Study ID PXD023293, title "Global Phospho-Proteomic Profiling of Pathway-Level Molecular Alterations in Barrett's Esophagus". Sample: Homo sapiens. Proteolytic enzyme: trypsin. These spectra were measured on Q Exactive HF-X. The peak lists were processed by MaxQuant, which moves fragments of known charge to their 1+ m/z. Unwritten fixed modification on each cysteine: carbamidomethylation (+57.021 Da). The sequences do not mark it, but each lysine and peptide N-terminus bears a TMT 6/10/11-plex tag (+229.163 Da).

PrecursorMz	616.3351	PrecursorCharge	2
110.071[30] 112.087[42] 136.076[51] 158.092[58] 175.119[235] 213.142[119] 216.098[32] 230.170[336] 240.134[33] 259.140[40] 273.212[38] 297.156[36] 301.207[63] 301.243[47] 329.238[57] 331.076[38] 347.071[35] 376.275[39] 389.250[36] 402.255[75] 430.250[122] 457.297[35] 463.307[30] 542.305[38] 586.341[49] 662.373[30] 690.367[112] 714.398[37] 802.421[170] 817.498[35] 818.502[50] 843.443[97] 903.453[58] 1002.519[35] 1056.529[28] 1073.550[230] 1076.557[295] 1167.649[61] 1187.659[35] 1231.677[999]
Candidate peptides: {"AEPYPAAAGR": "highly likely"}
Modified residues: only the fixed ones | Formula: C52[13C]4H87N14[15N]O16 | Error: -0.3 ppm | Matched intensity: 35% | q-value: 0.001 | Protein match: Nuclear receptor subfamily 2 group F member 6 (NR2F6, P10588) | Protein's organism: Homo sapiens | Measured neutral mass: 1230.656 Da
Assignments: 112.09 imm R-NH3 | 136.08 imm Y | 158.09 y1-NH3+ | 175.12 y1+ | 230.17 intact tag | 240.13 int. PAA | 273.21 a1+ | 301.21 b1+ | 402.26 a2+ | 430.25 b2+ | 542.31 y6+ | 662.37 a4+ | 690.37 b4+ | 802.42 y8+